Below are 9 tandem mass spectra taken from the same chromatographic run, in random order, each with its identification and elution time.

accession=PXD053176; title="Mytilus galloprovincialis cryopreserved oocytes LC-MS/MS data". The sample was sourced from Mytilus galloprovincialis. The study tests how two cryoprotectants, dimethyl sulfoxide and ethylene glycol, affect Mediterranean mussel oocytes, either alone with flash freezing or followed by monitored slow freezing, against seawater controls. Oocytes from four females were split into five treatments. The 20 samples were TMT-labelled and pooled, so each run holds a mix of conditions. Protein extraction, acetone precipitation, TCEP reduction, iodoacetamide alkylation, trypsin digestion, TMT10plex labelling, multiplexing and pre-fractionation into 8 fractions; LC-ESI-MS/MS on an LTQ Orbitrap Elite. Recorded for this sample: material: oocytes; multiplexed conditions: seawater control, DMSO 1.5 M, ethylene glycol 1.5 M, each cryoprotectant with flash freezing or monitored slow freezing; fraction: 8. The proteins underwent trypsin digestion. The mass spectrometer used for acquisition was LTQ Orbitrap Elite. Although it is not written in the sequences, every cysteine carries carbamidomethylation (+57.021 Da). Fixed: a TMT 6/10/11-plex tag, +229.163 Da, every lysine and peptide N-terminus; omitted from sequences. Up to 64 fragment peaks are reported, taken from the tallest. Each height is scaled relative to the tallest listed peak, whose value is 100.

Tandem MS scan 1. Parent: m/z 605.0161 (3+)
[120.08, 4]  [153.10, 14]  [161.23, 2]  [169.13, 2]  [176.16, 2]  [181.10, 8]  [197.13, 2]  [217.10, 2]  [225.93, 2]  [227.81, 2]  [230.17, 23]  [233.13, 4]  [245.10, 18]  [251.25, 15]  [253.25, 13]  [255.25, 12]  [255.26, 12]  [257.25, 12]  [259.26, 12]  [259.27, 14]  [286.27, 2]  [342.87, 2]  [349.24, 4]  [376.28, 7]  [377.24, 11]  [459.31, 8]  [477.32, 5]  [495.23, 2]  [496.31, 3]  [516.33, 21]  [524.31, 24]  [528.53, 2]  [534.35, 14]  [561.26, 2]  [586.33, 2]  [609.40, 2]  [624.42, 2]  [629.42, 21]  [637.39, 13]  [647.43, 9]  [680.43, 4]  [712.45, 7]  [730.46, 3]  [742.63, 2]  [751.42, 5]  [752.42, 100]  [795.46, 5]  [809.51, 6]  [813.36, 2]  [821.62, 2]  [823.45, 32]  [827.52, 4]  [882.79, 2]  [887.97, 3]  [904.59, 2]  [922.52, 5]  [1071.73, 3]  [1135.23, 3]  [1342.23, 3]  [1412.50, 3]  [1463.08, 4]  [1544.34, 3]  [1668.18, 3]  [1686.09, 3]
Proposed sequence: FFLDAVPM[Oxidation]LGTK, 0.99
Annotated peaks:
120.08	imm. F
169.13	internal-VP-CO
197.13	internal-VP
217.10	internal-PM[Oxidation]-CO
230.17	whole tag
245.10	internal-PM[Oxidation]
349.24	a1
376.28	y1
377.24	b1
459.31	y2-H2O
477.32	y2
496.31	a2
516.33	y3-H2O
524.31	b2
534.35	y3
609.40	a3
629.42	y4-H2O
637.39	b3
647.43	y4
730.46	y5-CH4SO
752.42	b4
795.46	a5
823.45	b5
827.52	y6-CH4SO
922.52	b6
tR = 171.6 min

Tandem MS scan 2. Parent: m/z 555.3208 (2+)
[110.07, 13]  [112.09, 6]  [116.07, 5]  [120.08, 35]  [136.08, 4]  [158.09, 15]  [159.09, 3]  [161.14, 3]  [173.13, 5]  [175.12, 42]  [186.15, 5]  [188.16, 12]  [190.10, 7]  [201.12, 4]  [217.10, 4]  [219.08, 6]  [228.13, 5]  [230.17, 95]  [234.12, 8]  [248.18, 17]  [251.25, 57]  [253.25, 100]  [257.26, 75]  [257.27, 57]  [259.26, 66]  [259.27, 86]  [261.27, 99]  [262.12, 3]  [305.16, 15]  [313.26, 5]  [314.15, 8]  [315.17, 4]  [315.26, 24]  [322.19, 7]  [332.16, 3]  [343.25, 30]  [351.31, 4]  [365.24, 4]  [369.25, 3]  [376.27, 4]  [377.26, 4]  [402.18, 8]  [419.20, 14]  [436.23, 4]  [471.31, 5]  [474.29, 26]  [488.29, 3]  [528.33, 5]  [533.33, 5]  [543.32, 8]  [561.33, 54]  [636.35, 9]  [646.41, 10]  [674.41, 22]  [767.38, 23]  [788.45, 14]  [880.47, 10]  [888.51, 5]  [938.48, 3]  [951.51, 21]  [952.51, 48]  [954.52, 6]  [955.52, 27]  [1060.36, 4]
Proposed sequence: IMSLNFR, 0.99
Annotated peaks:
112.09	imm. R-NH3
120.08	imm. F
158.09	y1-NH3
175.12	y1
230.17	whole tag
305.16	y2-NH3
314.15	internal-MSL-H2O
315.17	internal-SLN
315.26	a1
322.19	y2
332.16	internal-MSL
343.25	b1
419.20	y3-NH3
436.23	y3
474.29	b2
533.33	a3
543.32	b3-H2O
561.33	b3
636.35	y5
646.41	a4
674.41	b4
767.38	y6
788.45	b5
tR = 126.4 min

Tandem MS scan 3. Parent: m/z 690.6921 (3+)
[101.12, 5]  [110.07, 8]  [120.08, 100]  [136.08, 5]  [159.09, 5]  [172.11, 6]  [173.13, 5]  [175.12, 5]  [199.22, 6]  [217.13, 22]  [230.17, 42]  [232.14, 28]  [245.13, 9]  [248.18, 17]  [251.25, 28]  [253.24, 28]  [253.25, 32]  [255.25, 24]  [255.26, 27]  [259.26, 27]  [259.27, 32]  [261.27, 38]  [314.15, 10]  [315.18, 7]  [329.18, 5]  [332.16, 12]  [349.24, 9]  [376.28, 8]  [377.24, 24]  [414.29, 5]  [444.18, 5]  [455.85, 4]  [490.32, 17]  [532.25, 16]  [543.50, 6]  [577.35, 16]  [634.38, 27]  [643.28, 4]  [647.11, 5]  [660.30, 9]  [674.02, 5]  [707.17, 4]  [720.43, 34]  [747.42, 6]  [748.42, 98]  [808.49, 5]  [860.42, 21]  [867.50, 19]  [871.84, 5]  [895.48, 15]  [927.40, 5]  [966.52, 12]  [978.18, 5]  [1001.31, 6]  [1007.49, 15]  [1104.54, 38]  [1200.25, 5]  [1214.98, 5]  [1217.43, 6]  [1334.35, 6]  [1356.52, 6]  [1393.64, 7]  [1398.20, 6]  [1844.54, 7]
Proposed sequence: FLSGNFAPFSIQANDGR, 0.99
Annotated peaks:
120.08	imm. F
175.12	y1
217.13	internal-PF-CO
230.17	whole tag
232.14	y2
245.13	internal-PF
314.15	internal-PFS-H2O
329.18	internal-SIQ
332.16	internal-PFS
349.24	a1
377.24	b1
444.18	y4-NH3
490.32	b2
532.25	y5
577.35	b3
634.38	b4
643.28	y6-NH3
660.30	y6
720.43	a5
748.42	b5
860.42	y8
867.50	a6
895.48	b6
966.52	b7
1007.49	y9
1104.54	y10
tR = 166.7 min

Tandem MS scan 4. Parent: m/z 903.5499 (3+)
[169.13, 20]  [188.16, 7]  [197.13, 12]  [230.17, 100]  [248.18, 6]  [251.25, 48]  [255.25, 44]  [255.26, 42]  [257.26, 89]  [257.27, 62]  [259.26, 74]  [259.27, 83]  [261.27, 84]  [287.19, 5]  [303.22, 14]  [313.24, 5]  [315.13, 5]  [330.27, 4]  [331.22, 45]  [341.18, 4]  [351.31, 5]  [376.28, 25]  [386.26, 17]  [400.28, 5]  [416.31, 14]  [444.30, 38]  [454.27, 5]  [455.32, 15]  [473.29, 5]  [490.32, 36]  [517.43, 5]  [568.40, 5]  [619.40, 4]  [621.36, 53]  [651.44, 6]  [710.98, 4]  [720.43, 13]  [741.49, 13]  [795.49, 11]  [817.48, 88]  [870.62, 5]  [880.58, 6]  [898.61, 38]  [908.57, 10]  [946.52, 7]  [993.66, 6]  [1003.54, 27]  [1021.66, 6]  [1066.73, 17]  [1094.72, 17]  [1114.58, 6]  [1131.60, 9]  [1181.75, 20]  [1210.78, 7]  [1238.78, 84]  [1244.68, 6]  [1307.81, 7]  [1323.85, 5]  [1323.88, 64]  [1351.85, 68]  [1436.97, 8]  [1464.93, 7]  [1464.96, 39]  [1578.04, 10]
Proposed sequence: TLPKPVSGILLQGEPVMNK, 0.99
Annotated peaks:
169.13	internal-PV-CO
197.13	internal-PV
230.17	whole tag
303.22	a1
315.13	internal-QGE
331.22	b1
341.18	internal-PVSG
376.28	y1
416.31	a2
444.30	b2
454.27	internal-PVSGI
455.32	internal-PK
473.29	y2-NH3
490.32	y2
621.36	y3
651.44	internal-PKPV
720.43	y4
795.49	internal-PKPVSG
817.48	y5
870.62	a4
898.61	b4
946.52	y6
1003.54	y7
1114.58	y8-NH3
1131.60	y8
1210.78	a8
1238.78	b8
1244.68	y9
1436.97	a10
1464.96	b10
1578.04	b11
tR = 143.4 min

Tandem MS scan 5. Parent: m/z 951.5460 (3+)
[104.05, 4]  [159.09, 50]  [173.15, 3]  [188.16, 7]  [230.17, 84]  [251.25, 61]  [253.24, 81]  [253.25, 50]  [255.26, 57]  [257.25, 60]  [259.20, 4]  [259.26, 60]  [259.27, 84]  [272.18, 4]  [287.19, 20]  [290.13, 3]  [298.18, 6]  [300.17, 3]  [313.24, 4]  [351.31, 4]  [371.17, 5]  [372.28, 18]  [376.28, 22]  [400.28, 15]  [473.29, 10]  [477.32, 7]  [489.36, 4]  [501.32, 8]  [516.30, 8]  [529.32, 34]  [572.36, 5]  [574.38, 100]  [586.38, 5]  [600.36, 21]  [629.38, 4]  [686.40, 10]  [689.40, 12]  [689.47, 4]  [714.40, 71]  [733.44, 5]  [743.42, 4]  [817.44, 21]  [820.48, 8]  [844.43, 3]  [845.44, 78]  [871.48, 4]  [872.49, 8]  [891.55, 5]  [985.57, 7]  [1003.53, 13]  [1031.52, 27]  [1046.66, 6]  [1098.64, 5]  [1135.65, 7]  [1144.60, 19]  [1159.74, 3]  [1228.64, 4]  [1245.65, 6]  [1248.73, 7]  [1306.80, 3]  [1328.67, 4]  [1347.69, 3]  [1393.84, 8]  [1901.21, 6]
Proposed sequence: GIEANMWLTTLSFIKDPTK, 0.99
Annotated peaks:
104.05	imm. M
159.09	imm. W
230.17	whole tag
259.20	a1
272.18	internal-WL-CO
287.19	b1
300.17	internal-WL
372.28	a2
376.28	y1
400.28	b2
473.29	internal-KD
477.32	y2
501.32	a3
529.32	b3
572.36	a4
574.38	y3
586.38	internal-IKD
600.36	b4
686.40	a5
689.40	y4
714.40	b5
733.44	internal-FIKD
817.44	a6
845.44	b6
1003.53	a7
1031.52	b7
1046.66	y5
1144.60	b8
1159.74	y6
1245.65	b9
1306.80	y7
1393.84	y8
Likely also present: GTQLNQILISILK (2+, m/z 950.11): y2 489.36, b3 516.30, b4 629.38, y4 689.47, b5 743.42, b6 871.48
tR = 193.3 min

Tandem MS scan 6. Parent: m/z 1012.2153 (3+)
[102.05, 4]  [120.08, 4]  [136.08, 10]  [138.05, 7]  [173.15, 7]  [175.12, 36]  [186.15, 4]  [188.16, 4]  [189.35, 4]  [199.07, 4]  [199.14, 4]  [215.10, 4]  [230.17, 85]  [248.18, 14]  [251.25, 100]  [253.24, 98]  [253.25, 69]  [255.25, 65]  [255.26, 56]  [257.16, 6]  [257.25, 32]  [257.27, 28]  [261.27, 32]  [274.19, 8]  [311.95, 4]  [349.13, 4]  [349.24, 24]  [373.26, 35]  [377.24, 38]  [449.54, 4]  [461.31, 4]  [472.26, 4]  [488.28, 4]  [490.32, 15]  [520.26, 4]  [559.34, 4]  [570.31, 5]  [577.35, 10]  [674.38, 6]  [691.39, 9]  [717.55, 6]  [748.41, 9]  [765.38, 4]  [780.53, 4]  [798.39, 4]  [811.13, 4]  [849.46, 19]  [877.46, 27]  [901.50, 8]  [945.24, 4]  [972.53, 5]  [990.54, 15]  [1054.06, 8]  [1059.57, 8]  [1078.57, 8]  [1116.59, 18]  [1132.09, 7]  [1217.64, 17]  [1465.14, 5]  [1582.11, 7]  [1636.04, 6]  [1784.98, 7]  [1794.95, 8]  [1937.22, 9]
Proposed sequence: FLSNGELSYGYKTGSAQVSVDVVR, 0.99
Annotated peaks:
102.05	imm. E
120.08	imm. F
136.08	imm. Y
175.12	y1
230.17	whole tag
257.16	y2-NH3
274.19	y2
349.24	a1
373.26	y3
377.24	b1
488.28	y4
490.32	b2
559.34	b3-H2O
577.35	b3
674.38	y6
691.39	b4
748.41	b5
849.46	a6
877.46	b6
901.50	y8
972.53	y9
990.54	b7
1059.57	y10
1116.59	y11
1217.64	y12
tR = 137.3 min

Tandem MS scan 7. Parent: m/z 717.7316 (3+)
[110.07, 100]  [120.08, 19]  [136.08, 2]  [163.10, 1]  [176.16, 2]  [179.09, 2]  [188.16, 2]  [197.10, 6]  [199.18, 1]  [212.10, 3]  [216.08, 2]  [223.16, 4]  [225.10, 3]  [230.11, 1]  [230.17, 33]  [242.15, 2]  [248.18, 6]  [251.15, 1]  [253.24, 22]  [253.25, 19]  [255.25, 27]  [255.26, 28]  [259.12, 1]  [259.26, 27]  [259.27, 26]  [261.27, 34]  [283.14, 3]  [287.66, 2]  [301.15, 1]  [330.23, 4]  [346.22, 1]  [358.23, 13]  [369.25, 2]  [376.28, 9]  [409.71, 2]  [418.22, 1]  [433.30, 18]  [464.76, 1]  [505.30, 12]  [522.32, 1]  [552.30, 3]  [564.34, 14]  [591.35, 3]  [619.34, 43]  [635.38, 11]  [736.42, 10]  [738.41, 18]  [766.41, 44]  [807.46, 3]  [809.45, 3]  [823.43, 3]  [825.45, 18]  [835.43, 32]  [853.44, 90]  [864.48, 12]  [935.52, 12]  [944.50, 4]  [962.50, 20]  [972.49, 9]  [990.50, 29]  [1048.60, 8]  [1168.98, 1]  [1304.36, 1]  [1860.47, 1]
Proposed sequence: QFNFSHILAGATAMGK, 0.99
Annotated peaks:
110.07	imm. H
120.08	imm. F
197.10	internal-SH-CO
212.10	internal-GAT-H2O
223.16	internal-HI-CO
225.10	internal-SH
230.11	internal-GAT
230.17	whole tag
242.15	internal-LAG
251.15	internal-HI
301.15	internal-AGAT
330.23	a1
358.23	b1
376.28	y1
433.30	y2
505.30	b2
552.30	b7^2
564.34	y3
591.35	a3
619.34	b3
635.38	y4
736.42	y5
738.41	a4
766.41	b4
807.46	y6
825.45	a5
835.43	b5-H2O
853.44	b5
864.48	y7
935.52	y8
962.50	a6
972.49	b6-H2O
990.50	b6
1048.60	y9
tR = 145.4 min

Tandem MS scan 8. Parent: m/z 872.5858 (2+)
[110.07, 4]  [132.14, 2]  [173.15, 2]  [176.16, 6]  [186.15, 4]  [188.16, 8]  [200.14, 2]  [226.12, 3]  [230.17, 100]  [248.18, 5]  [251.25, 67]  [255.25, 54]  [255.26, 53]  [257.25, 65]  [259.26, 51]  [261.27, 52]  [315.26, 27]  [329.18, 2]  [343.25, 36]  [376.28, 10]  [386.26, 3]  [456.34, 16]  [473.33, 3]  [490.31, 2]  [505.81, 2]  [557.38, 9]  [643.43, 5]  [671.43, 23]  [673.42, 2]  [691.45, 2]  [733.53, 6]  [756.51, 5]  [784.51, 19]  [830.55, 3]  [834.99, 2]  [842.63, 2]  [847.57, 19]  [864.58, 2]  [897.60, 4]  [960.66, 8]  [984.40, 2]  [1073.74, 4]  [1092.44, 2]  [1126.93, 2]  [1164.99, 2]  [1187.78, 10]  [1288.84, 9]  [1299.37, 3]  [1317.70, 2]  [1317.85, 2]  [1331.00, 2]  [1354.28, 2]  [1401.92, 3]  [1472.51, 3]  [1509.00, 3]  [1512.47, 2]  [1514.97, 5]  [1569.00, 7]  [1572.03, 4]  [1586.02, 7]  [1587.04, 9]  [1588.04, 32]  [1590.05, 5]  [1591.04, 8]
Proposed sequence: LITNLINKK, 0.99
Annotated peaks:
230.17	whole tag
315.26	a1
329.18	internal-ITN
343.25	b1
376.28	y1
456.34	b2
557.38	b3
643.43	a4
671.43	b4
733.53	y2
756.51	a5
784.51	b5
830.55	y3-NH3
847.57	y3
897.60	b6
960.66	y4
1073.74	y5
1187.78	y6
1288.84	y7
1401.92	y8
tR = 120.9 min

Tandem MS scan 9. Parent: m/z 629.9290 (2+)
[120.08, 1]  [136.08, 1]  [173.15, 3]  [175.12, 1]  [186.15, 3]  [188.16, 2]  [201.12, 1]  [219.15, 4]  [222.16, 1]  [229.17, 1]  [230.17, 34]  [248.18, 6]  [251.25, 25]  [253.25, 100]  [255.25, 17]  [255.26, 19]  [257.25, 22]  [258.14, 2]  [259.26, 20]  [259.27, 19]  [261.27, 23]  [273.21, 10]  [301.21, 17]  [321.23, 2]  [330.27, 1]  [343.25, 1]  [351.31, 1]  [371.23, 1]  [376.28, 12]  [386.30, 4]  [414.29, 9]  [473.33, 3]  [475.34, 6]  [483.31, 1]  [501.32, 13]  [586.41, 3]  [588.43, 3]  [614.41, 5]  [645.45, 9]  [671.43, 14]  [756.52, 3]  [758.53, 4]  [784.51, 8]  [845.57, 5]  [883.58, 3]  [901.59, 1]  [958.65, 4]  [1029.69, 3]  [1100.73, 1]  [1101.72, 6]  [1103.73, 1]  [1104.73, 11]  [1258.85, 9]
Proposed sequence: ALSLGLVK, 0.99
Annotated peaks:
230.17	whole tag
258.14	internal-SLG
273.21	a1
301.21	b1
371.23	internal-LSLG
376.28	y1
386.30	a2
414.29	b2
473.33	a3
475.34	y2
483.31	b3-H2O
501.32	b3
586.41	a4
588.43	y3
614.41	b4
645.45	y4
671.43	b5
756.52	a6
758.53	y5
784.51	b6
845.57	y6
883.58	b7
958.65	y7
1258.85	precursor
tR = 129.4 min